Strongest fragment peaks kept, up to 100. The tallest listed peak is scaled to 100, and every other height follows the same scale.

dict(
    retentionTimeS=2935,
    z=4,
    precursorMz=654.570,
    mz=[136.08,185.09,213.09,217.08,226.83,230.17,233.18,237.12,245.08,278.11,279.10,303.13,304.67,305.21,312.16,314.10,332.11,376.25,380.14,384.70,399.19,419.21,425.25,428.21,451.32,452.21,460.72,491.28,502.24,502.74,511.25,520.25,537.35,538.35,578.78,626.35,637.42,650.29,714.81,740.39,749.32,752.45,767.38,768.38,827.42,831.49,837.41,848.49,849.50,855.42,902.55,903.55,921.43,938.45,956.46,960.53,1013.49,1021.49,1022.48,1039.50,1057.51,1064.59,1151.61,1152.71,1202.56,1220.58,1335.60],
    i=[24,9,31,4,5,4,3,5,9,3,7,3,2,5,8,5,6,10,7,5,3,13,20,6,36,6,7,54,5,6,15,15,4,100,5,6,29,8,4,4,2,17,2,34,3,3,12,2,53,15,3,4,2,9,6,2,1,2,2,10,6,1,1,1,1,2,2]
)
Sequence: (+304.21)-ADYNSTTYDESSQPDVSK(+304.21)
Confidence: very strong
Other contenders: n/a
PTMs: a TMTpro tag on the N-terminus and a TMTpro tag on K18; Formula: C99[13C]14H173N23[15N]4O43; Protein: Porin (Bd0459, Q6MQK7); Residues: 29-46; Organism: Bdellovibrio bacteriovorus; Observed mass: 2614.251 Da; Order taken from the database: Y3-N4, E10-S11, S12-Q13
Fragment ions:
- 136.08: imm(Y)
- 185.09: internal PD-CO
- 213.09: internal PD
- 217.08: internal ES
- 245.08: internal DE
- 278.11: internal YN
- 279.10: internal DY
- 303.13: internal NST
- 305.21: intact tag
- 312.16: internal PDV
- 314.10: internal DES-H2O
- 332.11: internal DES
- 376.25: b1
- 380.14: internal TYD
- 399.19: internal PDVS
- 425.25: y5++
- 451.32: y1
- 491.28: b2
- 538.35: y2
- 626.35: a3
- 637.42: y3
- 740.39: a4
- 752.45: y4
- 768.38: b4
- 827.42: a5
- 831.49: y5-H2O
- 837.41: b5-H2O
- 849.50: y5
- 855.42: b5
- 938.45: b6-H2O
- 956.46: b6
- 960.53: y6-NH3
- 1039.50: b7-H2O
- 1057.51: b7
- 1064.59: y7
- 1202.56: b8-H2O
- 1220.58: b8
- 1335.60: b9

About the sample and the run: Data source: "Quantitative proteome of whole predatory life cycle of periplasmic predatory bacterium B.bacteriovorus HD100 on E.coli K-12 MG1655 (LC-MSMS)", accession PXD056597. The sample was prepared from Bdellovibrio bacteriovorus HD100. Experimental condition: strain: HD100 and K-12 MG1655; material: cell pellet; genotype: wild type; medium: Ca/HEPES buffer. Digestion of the proteins employed trypsin. Data were collected on Orbitrap Fusion Lumos.